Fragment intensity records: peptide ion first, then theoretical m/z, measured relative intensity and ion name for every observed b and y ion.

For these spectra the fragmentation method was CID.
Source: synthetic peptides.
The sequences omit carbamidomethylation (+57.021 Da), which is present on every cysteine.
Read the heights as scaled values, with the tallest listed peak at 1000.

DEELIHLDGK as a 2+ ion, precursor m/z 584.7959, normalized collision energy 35
204.1343	350 = y2;
245.0768	287 = b2;
285.1557	7 = y5^2+;
319.1612	151 = y3;
341.6978	20 = y6^2+;
369.1768	1 = b6^2+;
374.1194	456 = b3;
398.2398	24 = y7^2+;
425.7189	11 = b7^2+;
432.2453	264 = y4;
462.7611	283 = y8^2+;
487.2035	480 = b4;
511.7431	2 = b9^2+;
527.2824	279 = y9^2+;
569.3042	942 = y5;
600.2875	94 = b5;
682.3882	733 = y6;
737.3464	234 = b6;
795.4723	407 = y7;
850.4305	220 = b7;
924.5149	296 = y8;
965.4575	1000 = b8;
1022.4789	43 = b9;
1053.5575	2 = y9

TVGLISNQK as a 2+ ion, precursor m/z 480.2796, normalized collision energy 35
147.1128	4 = y1;
201.1234	226 = b2;
258.1448	75 = b3;
275.1714	19 = y2;
295.1689	3 = y5^2+;
371.2289	154 = b4;
380.2216	20 = y7^2+;
389.2143	77 = y3;
429.7558	11 = y8^2+;
476.2463	49 = y4;
484.3130	2 = b5;
571.3450	33 = b6;
589.3304	347 = y5;
685.3879	2 = b7;
702.4145	30 = y6;
759.4359	1000 = y7;
813.4465	6 = b8;
858.5043	3 = y8

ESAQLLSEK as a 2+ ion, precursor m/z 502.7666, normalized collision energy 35
147.1128	21 = y1;
217.0819	15 = b2;
276.1554	98 = y2;
288.1190	14 = b3;
295.1814	2 = y5^2+;
359.2107	32 = y6^2+;
363.1874	1000 = y3;
394.7292	82 = y7^2+;
416.1776	19 = b4;
438.2453	95 = y8^2+;
476.2715	645 = y4;
529.2617	33 = b5;
589.3555	483 = y5;
642.3457	67 = b6;
717.4141	84 = y6;
729.3777	16 = b7;
788.4512	50 = y7;
858.4203	22 = b8;
875.4833	18 = y8

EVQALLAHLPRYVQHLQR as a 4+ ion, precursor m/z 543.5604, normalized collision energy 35
175.1190	30 = y1;
185.1117	15 = y4^3+;
229.1183	33 = b2;
260.8207	5 = y6^3+;
277.1639	52 = y4^2+;
303.1775	64 = y2;
315.1751	2 = y7^3+;
341.1932	17 = y5^2+;
357.1768	25 = b3;
367.2088	6 = y8^3+;
399.5598	50 = y9^3+;
410.2435	330 = b11^3+;
416.2616	101 = y3;
428.2140	13 = b4;
431.7427	7 = b8^2+;
437.2544	121 = y10^3+;
472.2591	16 = y7^2+;
482.9407	769 = y11^3+;
488.2847	10 = b9^2+;
506.6198	865 = y12^3+;
544.3145	16 = y13^3+;
550.3096	5 = y8^2+;
553.3205	74 = y4;
582.0092	1000 = y14^3+;
585.9933	36 = b15^3+;
598.8360	215 = y9^2+;
605.6882	489 = y15^3+;
614.8617	2 = b11^2+;
648.3744	507 = y16^3+;
654.3821	13 = b6;
655.3780	243 = y10^2+;
666.3741	13 = b17^3+;
681.3791	33 = y5;
681.3972	33 = y17^3+;
696.3933	9 = b12^2+;
723.9075	150 = y11^2+;
725.4192	46 = b7;
745.9276	15 = b13^2+;
759.4260	109 = y12^2+;
780.4475	5 = y6;
809.9568	9 = b14^2+;
815.9681	41 = y13^2+;
862.4781	2 = b8;
878.4863	4 = b15^2+;
943.5108	4 = y7;
972.0579	1 = y16^2+;
975.5622	3 = b9;
1196.6647	1 = y9

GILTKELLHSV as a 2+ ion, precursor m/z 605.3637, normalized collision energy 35
171.1128	5 = b2;
205.1183	45 = y2;
257.1734	1 = b5^2+;
284.1969	89 = b3;
342.1772	255 = y3;
349.1976	1 = y6^2+;
378.2367	1 = b7^2+;
385.2445	157 = b4;
413.2451	36 = y7^2+;
434.7787	5 = b8^2+;
455.2613	224 = y4;
463.7689	176 = y8^2+;
503.3082	1000 = b9^2+;
513.3395	31 = b5;
520.3110	672 = y9^2+;
546.8242	820 = b10^2+;
568.3453	109 = y5;
576.8530	33 = y10^2+;
642.3821	109 = b6;
697.3879	253 = y6;
755.4662	229 = b7;
825.4828	236 = y7;
868.5502	587 = b8;
926.5306	319 = y8;
1005.6091	124 = b9;
1039.6146	124 = y9;
1092.6411	9 = b10